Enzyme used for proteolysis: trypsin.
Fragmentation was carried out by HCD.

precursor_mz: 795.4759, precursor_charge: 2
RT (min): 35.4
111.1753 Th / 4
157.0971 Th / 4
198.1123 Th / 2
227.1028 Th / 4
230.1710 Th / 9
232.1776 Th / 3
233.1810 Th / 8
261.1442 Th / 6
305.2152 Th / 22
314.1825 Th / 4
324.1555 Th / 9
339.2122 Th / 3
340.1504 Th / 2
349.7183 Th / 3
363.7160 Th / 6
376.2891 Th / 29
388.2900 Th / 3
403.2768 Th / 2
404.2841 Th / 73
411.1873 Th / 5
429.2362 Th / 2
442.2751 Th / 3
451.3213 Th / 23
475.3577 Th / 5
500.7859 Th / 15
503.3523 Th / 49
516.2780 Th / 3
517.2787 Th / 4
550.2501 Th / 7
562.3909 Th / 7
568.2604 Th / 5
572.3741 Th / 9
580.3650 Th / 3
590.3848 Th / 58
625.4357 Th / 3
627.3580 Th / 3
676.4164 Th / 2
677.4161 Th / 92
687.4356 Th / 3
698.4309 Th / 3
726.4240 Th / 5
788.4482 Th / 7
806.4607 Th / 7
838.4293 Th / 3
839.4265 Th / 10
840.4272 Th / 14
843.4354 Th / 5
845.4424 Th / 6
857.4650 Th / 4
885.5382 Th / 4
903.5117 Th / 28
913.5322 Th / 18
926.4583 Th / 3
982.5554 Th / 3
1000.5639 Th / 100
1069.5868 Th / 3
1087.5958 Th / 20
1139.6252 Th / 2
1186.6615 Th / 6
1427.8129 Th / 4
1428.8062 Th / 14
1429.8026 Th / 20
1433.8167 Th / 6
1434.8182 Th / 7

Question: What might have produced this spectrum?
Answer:
  [+304.2071]-VVSPPEPEK[+304.2071]: 99%

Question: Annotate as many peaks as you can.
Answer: 227.1028 [int(PE)] | 305.2152 [cleaved tag] | 324.1555 [int(PPE)] | 376.2891 [a1] | 404.2841 [b1] | 411.1873 [int(SPPE)] | 451.3213 [y1] | 475.3577 [a2] | 500.7859 [y6²⁺] | 503.3523 [b2] | 550.2501 [int(PPEPE)] | 562.3909 [a3] | 572.3741 [b3-H2O] | 580.3650 [y2] | 590.3848 [b3] | 677.4161 [y3] | 687.4356 [b4] | 788.4482 [y4-H2O] | 806.4607 [y4] | 885.5382 [a6] | 903.5117 [y5] | 913.5322 [b6] | 982.5554 [y6-H2O] | 1000.5639 [y6] | 1069.5868 [y7-H2O] | 1087.5958 [y7] | 1139.6252 [b8] | 1186.6615 [y8]

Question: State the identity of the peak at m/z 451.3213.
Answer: The ion y1 accounts for m/z 451.3213: the last residue (K), charge 1+.

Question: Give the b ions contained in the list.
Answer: b1, b2, b3, b4, b6 and b8.